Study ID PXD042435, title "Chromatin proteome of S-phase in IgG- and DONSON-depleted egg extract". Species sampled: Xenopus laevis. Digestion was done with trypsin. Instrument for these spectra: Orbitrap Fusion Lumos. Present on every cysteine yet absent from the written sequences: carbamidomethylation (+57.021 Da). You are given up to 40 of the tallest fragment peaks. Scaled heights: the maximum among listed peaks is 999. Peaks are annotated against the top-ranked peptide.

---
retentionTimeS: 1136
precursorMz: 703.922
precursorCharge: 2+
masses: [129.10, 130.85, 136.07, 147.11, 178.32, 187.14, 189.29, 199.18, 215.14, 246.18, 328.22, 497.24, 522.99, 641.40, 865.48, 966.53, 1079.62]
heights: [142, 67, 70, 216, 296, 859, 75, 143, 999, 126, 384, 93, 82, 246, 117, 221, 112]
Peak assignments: y1 (147.11), y2 (246.18), y6 (641.40), y8 (865.48), y9 (966.53), y10 (1079.62), b2 (215.14), b3 (328.22), y1-H2O (129.10), a2 (187.14)
Candidate: TIIITSHPGQIVK (99%)
PTMs: none
Intensity explained: 81%
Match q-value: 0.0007
Measured neutral mass: 1405.829 Da